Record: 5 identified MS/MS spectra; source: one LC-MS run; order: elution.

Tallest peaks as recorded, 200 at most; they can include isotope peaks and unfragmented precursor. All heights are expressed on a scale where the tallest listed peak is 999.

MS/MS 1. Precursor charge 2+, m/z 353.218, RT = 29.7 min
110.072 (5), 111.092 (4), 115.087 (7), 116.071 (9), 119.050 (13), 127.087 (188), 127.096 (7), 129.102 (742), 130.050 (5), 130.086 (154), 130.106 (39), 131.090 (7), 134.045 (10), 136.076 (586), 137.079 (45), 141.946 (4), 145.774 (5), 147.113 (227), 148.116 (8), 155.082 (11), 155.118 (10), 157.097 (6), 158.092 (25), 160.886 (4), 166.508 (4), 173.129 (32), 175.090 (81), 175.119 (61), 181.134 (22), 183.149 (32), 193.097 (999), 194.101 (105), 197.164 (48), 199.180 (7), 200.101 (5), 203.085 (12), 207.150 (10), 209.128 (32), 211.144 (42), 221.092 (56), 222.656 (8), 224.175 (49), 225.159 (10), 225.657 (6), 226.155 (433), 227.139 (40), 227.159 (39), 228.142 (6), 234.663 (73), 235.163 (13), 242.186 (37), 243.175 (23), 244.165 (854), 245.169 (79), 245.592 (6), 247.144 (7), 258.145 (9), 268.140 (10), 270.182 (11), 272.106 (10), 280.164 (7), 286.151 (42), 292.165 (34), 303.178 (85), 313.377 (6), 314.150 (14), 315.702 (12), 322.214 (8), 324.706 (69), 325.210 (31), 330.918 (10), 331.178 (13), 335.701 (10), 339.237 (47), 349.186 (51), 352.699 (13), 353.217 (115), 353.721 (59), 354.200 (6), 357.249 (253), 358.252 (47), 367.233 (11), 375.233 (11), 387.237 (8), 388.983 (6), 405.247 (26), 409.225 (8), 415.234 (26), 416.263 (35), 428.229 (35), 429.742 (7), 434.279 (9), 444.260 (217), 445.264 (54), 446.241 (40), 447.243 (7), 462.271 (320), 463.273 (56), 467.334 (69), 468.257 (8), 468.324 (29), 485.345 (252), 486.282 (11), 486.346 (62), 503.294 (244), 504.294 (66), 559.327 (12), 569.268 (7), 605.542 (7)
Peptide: GYKLPK (near certain, 98%)
Elemental formula: C34H56N8O8 | From protein: Proteasome subunit beta type-7 (PSMB7, Q99436) | Organism: Homo sapiens
Peak labels: 129.102 y_1-H2O, 130.086 y_1-NH3, 130.106 y_1-H2O 13C, 131.090 y_1-NH3 13C, 136.076 immonium Y, 137.079 immonium Y 13C, 147.113 y_1, 148.116 y_1 13C, 183.149 int. LP-CO, 193.097 a_2, 194.101 a_2 13C, 211.144 int. LP, 221.092 b_2, 226.155 y_2-H2O, 227.139 y_2-NH3, 227.159 y_2-H2O 13C, 228.142 y_2-NH3 13C, 234.663 y_4-NH3++, 235.163 y_4-NH3++ 13C, 242.186 int. KL, 243.175 y_4++, 244.165 y_2, 245.169 y_2 13C, 280.164 b_5++, 292.165 int. YK, 324.706 y_5++, 325.210 y_5++ 13C, 331.178 b_3-H2O, 339.237 y_3-H2O, 349.186 b_3, 353.217 precursor++, 353.721 precursor++ 13C, 357.249 y_3, 358.252 y_3 13C, 405.247 int. YKL, 444.260 b_4-H2O, 445.264 b_4-H2O 13C, 462.271 b_4, 463.273 b_4 13C, 467.334 y_4-H2O, 485.345 y_4, 486.346 y_4 13C, 559.327 b_5

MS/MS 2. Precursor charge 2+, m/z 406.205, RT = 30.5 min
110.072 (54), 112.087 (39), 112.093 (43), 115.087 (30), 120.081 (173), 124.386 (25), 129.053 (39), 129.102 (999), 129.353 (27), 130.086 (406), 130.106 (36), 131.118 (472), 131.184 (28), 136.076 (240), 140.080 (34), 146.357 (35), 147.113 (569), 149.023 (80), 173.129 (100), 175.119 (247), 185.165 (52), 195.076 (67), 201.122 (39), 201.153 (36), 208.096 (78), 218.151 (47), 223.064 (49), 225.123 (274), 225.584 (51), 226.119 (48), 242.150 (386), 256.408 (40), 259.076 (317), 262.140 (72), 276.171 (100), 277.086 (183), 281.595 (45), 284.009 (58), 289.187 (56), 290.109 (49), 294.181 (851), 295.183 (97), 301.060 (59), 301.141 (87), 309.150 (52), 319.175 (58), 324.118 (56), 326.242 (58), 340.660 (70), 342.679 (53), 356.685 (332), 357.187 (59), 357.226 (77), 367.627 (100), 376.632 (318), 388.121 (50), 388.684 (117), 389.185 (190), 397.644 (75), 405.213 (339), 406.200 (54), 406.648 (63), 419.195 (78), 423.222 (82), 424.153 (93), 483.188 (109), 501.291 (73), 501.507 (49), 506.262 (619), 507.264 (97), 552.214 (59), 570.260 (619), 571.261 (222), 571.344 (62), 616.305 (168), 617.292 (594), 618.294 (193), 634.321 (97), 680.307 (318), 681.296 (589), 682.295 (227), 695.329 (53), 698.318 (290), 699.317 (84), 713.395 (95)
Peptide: LQM(+15.99)EFK (near certain, 99%)
Elemental formula: C36H58N8O11S | From protein: Proteasome maturation protein (POMP, Q9Y244) | Organism: Homo sapiens
Peak labels: 120.081 immonium F, 129.102 y_1-H2O, 130.086 y_1-NH3, 130.106 y_1-H2O 13C, 147.113 y_1, 225.123 b_2-NH3, 242.150 b_2, 276.171 y_2-H2O, 294.181 y_2, 295.183 y_2 13C, 340.660 y_5-H2O++, 389.185 b_3, 405.213 y_3-H2O, 423.222 y_3, 424.153 int. M(+15.99)EF, 506.262 y_4-CH4SO, 507.264 y_4-CH4SO 13C, 552.214 int. QM(+15.99)EF, 570.260 y_4, 571.261 y_4 13C, 634.321 y_5-CH4SO, 680.307 y_5-H2O, 681.296 y_5-NH3, 682.295 y_5-NH3 13C, 698.318 y_5, 699.317 y_5 13C

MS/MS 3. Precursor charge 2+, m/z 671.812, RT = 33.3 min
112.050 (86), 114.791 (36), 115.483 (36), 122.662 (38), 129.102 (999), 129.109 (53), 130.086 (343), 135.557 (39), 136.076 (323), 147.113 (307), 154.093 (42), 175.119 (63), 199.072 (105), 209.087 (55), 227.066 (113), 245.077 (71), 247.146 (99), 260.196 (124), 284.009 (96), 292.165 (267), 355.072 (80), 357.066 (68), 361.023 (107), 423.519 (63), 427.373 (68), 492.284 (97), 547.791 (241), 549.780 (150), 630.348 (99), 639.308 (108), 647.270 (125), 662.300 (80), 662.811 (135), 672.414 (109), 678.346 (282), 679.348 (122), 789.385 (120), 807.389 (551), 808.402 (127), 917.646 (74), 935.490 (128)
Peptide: Q(+0.98)DYKEGEMTLK (near certain, 99%)
Elemental formula: C57H91N13O22S | From protein: Proteasome subunit alpha type-4 (PSMA4, P25789) | Organism: Homo sapiens
Peak labels: 129.102 y_1-H2O, 130.086 y_1-NH3, 136.076 immonium Y, 147.113 y_1, 227.066 b_2-H2O, 245.077 b_2, 260.196 y_2, 292.165 int. YK, 492.284 y_4, 549.780 y_9++, 647.270 b_5-H2O, 662.811 precursor-H2O++, 678.346 y_6, 679.348 y_6 13C, 789.385 y_7-H2O, 807.389 y_7, 935.490 y_8

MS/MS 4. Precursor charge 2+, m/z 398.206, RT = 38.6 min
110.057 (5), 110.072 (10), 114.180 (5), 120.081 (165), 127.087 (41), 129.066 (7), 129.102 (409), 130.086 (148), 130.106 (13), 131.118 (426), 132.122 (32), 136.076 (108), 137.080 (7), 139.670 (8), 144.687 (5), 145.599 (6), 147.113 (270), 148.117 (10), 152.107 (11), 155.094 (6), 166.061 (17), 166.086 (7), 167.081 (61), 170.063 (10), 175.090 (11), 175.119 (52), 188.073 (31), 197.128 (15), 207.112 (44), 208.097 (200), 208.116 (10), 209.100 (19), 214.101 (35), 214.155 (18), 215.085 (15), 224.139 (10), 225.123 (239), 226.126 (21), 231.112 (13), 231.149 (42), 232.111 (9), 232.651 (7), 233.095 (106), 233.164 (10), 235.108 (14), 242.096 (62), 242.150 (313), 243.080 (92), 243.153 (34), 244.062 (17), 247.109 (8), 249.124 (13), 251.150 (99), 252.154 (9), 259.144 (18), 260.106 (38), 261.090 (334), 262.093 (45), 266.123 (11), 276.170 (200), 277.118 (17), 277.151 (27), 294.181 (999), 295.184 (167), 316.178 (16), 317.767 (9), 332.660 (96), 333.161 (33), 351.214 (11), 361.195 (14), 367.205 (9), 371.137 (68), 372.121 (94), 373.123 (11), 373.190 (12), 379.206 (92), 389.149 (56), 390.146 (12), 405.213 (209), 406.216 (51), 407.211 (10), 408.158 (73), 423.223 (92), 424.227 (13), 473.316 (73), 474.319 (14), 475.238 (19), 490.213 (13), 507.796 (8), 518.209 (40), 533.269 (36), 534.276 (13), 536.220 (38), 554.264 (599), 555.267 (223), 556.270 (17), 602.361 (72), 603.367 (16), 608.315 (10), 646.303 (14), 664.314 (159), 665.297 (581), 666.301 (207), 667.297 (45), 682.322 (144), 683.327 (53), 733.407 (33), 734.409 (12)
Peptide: LQMEFK (near certain, 99%)
Elemental formula: C36H58N8O10S | From protein: Proteasome maturation protein (POMP, Q9Y244) | Organism: Homo sapiens
Peak labels: 120.081 immonium F, 129.102 y_1-H2O, 130.086 y_1-NH3, 130.106 y_1-H2O 13C, 147.113 y_1, 148.117 y_1 13C, 214.155 a_2, 224.139 b_2-H2O, 225.123 b_2-NH3, 226.126 b_2-NH3 13C, 232.111 int. QM-CO, 233.095 int. ME-CO, 242.150 b_2, 243.080 int. ME-H2O, 243.153 b_2 13C, 249.124 int. EF-CO, 260.106 int. QM, 261.090 int. ME, 262.093 int. ME 13C, 276.170 y_2-H2O, 277.118 int. EF, 277.151 y_2-NH3, 294.181 y_2, 295.184 y_2 13C, 332.660 y_5-H2O++, 333.161 y_5-H2O++ 13C, 371.137 int. QME-H2O, 373.190 b_3, 389.149 int. QME, 390.146 int. MEF-H2O, 405.213 y_3-H2O, 406.216 y_3-H2O 13C, 408.158 int. MEF, 423.223 y_3, 424.227 y_3 13C, 536.220 int. QMEF, 554.264 y_4, 555.267 y_4 13C, 556.270 y_4 13C2, 664.314 y_5-H2O, 665.297 y_5-NH3, 666.301 y_5-NH3 13C, 682.322 y_5, 683.327 y_5 13C

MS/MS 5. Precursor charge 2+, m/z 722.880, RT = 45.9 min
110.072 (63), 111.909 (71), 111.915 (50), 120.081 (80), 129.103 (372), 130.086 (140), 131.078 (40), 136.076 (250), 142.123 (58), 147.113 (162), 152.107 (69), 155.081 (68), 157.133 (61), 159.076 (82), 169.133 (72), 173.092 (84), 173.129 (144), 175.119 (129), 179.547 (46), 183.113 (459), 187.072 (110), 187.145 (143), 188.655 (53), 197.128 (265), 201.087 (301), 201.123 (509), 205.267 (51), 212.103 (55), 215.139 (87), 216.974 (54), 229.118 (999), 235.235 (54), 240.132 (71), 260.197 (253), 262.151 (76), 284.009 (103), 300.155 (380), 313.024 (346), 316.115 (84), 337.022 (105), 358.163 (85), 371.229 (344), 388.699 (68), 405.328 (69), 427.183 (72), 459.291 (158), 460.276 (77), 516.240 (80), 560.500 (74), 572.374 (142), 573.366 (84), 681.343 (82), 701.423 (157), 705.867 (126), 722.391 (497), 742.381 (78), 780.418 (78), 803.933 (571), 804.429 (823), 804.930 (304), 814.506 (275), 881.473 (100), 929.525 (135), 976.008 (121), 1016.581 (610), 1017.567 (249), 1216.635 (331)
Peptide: LDAESDLQ(+0.98)LAQIK (very likely, 95%)
Elemental formula: C62H105N15O24 | From protein: Proteasome activator complex subunit 4 (PSME4, Q14997) | Organism: Homo sapiens
Peak labels: 129.103 y_1-H2O, 130.086 y_1-NH3, 147.113 y_1, 159.076 int. DA-CO, 173.092 int. AE-CO, 187.072 int. DA, 201.087 int. AE, 201.123 a_2, 229.118 b_2, 260.197 y_2, 300.155 b_3, 316.115 int. DAE, 358.163 int. DLQ(+0.98), 371.229 y_3-NH3, 459.291 y_4, 516.240 b_5, 572.374 y_5, 701.423 y_6, 814.506 y_7, 929.525 y_8, 1016.581 y_9, 1216.635 y_11

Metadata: Sample species: Homo sapiens. Digestion protease: trypsin. Fragmented using HCD.